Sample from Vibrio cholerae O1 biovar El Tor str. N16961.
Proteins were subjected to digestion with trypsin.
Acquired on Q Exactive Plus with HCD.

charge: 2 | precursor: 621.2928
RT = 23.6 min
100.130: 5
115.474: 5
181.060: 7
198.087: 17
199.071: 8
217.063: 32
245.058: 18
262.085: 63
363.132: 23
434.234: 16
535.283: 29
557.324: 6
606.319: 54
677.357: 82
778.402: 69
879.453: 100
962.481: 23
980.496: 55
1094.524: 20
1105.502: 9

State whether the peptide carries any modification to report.
Yes. Modification(s): oxidation on M1.

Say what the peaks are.
m/z 434.234: y4
m/z 535.283: y5 +T
m/z 606.319: y6 +A
m/z 677.357: y7 +A
m/z 778.402: y8 +T
m/z 879.453: y9 +T
m/z 980.496: y10 +T
m/z 262.085: b2 +M[+15.9949]N
m/z 363.132: b3 +T
m/z 962.481: y10-H2O
m/z 198.087: b2-CH4SO
m/z 245.058: b2-NH3

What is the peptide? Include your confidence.
1) M[+15.9949]NTTTAATSTAR | 99%

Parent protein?
Serine transporter (VC_1301, Q9KSF5), residues 1 to 12.

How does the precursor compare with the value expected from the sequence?
Referenced to the computed m/z of 621.2932, the error is -0.6 ppm.

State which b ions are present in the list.
b2 and b3.